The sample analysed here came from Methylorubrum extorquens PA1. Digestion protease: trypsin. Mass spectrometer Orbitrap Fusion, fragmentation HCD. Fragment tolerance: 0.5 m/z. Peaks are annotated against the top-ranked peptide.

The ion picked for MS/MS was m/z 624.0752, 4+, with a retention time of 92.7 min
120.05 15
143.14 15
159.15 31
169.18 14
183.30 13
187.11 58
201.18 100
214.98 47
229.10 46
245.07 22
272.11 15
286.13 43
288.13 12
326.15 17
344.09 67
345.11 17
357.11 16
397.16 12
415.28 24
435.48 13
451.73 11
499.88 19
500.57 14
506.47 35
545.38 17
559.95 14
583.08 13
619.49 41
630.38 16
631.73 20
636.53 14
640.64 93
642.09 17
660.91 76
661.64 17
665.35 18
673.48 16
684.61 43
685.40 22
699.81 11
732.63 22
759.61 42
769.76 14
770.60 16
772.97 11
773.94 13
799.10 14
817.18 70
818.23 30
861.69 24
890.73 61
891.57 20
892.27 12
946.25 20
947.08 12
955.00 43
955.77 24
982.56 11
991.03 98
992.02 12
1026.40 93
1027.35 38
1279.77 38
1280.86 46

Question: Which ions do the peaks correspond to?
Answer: 288.13: y(2)+ +IR; 435.48: y(3)+ +F; 506.47: y(4)+ +A; 619.49: y(5)+ +L; 732.63: y(6)+ +I; 861.69: y(7)+ +E; 499.88: y(8)++ +H; 1279.77: y(11)+ +PAI; 640.64: y(11)++; 759.61: y(13)++ +TH; 890.73: y(15)++ +FD; 955.00: y(16)++ +E; 660.91: y(17)+++ +A; 1026.40: y(18)++ +A; 684.61: y(18)+++; 799.10: y(21)+++ +EDV; 229.10: b(2)+ +VE; 344.09: b(3)+ +D; 773.94: b(21)+++; 946.25: y(16)-H2O++; 326.15: b(3)-H2O+; 201.18: a(2)+; 415.28: a(4)+; 545.38: y(14)+++ or b(15)+++; 817.18: y(14)++ or b(15)++; 120.05: imm F

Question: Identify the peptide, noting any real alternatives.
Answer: VEDVAAEFDTHPAIHEILAFIR
Reliability: confident, 99%
Not ruled out: none

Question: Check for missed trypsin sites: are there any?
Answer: It has none.

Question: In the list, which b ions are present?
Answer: b2, b3 and b21.